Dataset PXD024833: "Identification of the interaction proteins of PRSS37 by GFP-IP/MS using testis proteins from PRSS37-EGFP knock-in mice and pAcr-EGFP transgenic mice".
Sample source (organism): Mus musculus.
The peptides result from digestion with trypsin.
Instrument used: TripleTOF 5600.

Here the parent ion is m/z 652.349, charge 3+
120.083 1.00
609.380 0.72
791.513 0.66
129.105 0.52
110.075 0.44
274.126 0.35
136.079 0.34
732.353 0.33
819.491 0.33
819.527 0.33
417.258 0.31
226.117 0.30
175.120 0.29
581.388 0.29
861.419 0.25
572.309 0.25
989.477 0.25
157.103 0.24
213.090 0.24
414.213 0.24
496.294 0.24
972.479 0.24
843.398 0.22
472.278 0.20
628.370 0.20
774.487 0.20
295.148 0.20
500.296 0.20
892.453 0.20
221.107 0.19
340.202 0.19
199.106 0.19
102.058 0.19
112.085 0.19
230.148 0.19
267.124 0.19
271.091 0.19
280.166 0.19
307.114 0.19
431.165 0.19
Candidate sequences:
#1 RPEILPLFQEAEDKNR - 90%
Modified residues: none
Monoisotopic mass: 1954.0272 Da
Intensity explained: 33%
Bonds covered: 7 of 15
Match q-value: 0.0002
Precursor neutral mass: 1954.025 Da
Explained peaks: Imm-F 120.083, b5 609.380, b7 819.527, y3 417.258, y1 175.120, a5 581.388, y7 861.419, y8 989.477, b4 496.294, y7-H2O 843.398